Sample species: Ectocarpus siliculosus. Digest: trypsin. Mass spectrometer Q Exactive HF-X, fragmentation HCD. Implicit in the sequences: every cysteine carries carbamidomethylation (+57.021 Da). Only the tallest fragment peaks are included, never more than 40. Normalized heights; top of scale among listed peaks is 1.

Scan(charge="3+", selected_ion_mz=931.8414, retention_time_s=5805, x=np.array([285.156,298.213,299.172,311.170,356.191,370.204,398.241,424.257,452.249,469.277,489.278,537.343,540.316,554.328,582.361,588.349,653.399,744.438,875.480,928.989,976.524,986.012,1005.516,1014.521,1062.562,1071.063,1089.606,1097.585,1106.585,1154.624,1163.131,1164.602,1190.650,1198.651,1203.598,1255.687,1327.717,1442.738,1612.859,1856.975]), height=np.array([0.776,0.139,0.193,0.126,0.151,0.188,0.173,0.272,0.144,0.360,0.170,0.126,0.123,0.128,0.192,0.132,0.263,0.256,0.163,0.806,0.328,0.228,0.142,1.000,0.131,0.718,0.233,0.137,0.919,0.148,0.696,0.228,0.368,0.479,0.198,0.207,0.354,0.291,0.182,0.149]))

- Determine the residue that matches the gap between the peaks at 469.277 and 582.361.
  Taking the difference yields 113.084, in agreement with leucine or isoleucine (L/I), residue mass 113.084.

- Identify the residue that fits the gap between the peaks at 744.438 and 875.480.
  Spacing 131.042 -> methionine (M), residue mass 131.040.

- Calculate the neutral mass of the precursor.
  The neutral mass is 2792.502 Da, from (m/z − 1.00728) × 3.

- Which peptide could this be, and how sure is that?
  VGQLALAIGNPFGLDHTLTMGVVSGLGR - 99%

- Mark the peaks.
  285.16 -> b3, 298.21 -> int LAL, 299.17 -> int GQL, 356.19 -> int AIGN, 398.24 -> b4, 452.25 -> b5-NH3, 469.28 -> b5, 489.28 -> y5, 582.36 -> b6, 588.35 -> y6, 653.40 -> b7, 744.44 -> y8, 875.48 -> y9, 928.99 -> y18²⁺, 976.52 -> y10, 986.01 -> y19²⁺, 1005.52 -> y20-H2O²⁺, 1014.52 -> y20²⁺, 1071.06 -> y21²⁺, 1089.61 -> y11, 1097.59 -> y22-H2O²⁺, 1106.59 -> y22²⁺, 1163.13 -> y23²⁺, 1190.65 -> y12, 1198.65 -> y24²⁺, 1327.72 -> y13, 1442.74 -> y14, 1612.86 -> y16, 1856.98 -> y18

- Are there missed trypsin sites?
  The peptide contains none.